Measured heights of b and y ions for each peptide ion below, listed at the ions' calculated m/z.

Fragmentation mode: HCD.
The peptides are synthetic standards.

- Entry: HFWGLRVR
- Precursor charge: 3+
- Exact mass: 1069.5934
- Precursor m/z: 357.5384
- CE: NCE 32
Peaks
175.119 | 64 = y1;
274.187 | 15 = y2;
285.135 | 21 = b2;
300.701 | 14 = y5++;
393.740 | 61 = y6++;
467.275 | 100 = y7++;
528.235 | 7 = b4;
600.394 | 19 = y5;
786.473 | 6 = y6
$$$$

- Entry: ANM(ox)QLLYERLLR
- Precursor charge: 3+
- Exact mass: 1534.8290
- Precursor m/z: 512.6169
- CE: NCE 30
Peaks
175.119 | 13 = y1;
186.087 | 22 = b2;
279.198 | 6 = y4++;
288.203 | 2 = y2;
333.123 | 11 = b3;
343.719 | 5 = y5++;
401.287 | 3 = y3;
425.251 | 38 = y6++;
461.181 | 2 = b4;
481.793 | 69 = y7++;
538.335 | 82 = y8++;
557.388 | 1 = y4;
574.265 | 1 = b5;
602.364 | 100 = y9++;
675.882 | 73 = y10++;
681.366 | 7 = b11++;
732.903 | 10 = y11++
$$$$

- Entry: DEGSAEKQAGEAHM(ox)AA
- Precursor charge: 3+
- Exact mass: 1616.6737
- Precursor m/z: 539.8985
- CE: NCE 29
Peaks
161.092 | 2 = y2;
245.077 | 53 = b2;
302.098 | 9 = b3;
308.127 | 7 = y3;
351.647 | 2 = y7++;
387.166 | 1 = y8++;
389.130 | 4 = b4;
423.185 | 2 = b8++;
445.186 | 5 = y4;
458.704 | 1 = b9++;
460.167 | 1 = b5;
515.243 | 7 = y10++;
516.224 | 9 = y5;
579.764 | 8 = y11++;
589.210 | 2 = b6;
615.283 | 17 = y12++;
645.266 | 4 = y6;
658.799 | 12 = y13++;
687.309 | 100 = y14++;
702.288 | 18 = y7;
717.305 | 2 = b7;
751.831 | 1 = y15++;
764.820 | 1 = b15++;
773.325 | 10 = y8;
845.364 | 3 = b8;
901.383 | 3 = y9;
916.401 | 1 = b9;
1029.478 | 1 = y10
$$$$

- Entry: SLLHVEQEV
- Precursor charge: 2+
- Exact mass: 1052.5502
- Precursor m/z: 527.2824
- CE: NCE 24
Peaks
118.086 | 100 = y1;
201.123 | 20 = b2;
247.129 | 15 = y2;
314.207 | 1 = b3;
340.192 | 1 = b6++;
375.187 | 5 = y3;
404.222 | 21 = b7++;
451.266 | 8 = b4;
468.743 | 60 = b8++;
550.335 | 13 = b5;
603.298 | 1 = y5;
679.377 | 31 = b6;
740.357 | 6 = y6;
807.436 | 58 = b7;
853.441 | 8 = y7;
936.479 | 94 = b8
$$$$

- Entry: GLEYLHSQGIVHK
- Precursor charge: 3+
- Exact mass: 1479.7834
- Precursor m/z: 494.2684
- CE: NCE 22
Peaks
147.113 | 2 = y1;
171.113 | 22 = b2;
284.172 | 1 = y2;
300.155 | 4 = b3;
383.240 | 1 = y3;
453.251 | 6 = y8++;
463.219 | 1 = b4;
509.793 | 8 = y9++;
553.346 | 2 = y5;
576.303 | 1 = b5;
591.325 | 31 = y10++;
655.846 | 100 = y11++;
768.436 | 1 = y7
$$$$

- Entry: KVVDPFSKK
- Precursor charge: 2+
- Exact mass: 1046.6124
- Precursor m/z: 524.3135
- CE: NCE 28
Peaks
147.113 | 26 = y1;
228.171 | 14 = b2;
275.208 | 7 = y2;
327.239 | 8 = b3;
362.240 | 8 = y3;
442.266 | 48 = b4;
606.361 | 100 = y5;
686.387 | 6 = b6;
721.388 | 22 = y6;
773.419 | 11 = b7;
820.456 | 93 = y7;
901.514 | 20 = b8;
919.525 | 61 = y8
$$$$

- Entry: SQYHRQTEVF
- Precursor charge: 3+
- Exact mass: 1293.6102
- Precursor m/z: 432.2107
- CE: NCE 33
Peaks
166.086 | 100 = y1;
216.098 | 32 = b2;
394.197 | 4 = y3;
400.694 | 10 = b6++;
451.217 | 20 = b7++;
515.739 | 39 = b8++;
565.273 | 4 = b9++;
672.321 | 5 = b5;
1030.470 | 14 = b8
$$$$

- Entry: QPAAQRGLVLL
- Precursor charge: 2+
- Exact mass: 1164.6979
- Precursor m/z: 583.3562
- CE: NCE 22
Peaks
132.102 | 25 = y1;
245.186 | 100 = y2;
344.254 | 10 = y3;
435.282 | 3 = y8++;
461.267 | 7 = b9++;
519.327 | 5 = y10++;
670.461 | 6 = y6;
798.520 | 7 = y7;
822.458 | 4 = b8;
869.557 | 5 = y8;
921.526 | 8 = b9;
940.594 | 8 = y9
$$$$

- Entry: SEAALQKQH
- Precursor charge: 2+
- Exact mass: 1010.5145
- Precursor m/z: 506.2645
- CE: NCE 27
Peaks
156.077 | 84 = y1;
217.082 | 92 = b2;
284.135 | 8 = y2;
288.119 | 71 = b3;
327.190 | 12 = y5++;
359.156 | 46 = b4;
362.709 | 23 = y6++;
398.227 | 100 = y7++;
412.230 | 27 = y3;
462.749 | 15 = y8++;
472.240 | 11 = b5;
540.289 | 48 = y4;
600.299 | 6 = b6;
653.373 | 61 = y5;
724.410 | 57 = y6;
728.394 | 7 = b7;
795.447 | 82 = y7;
856.452 | 41 = b8
$$$$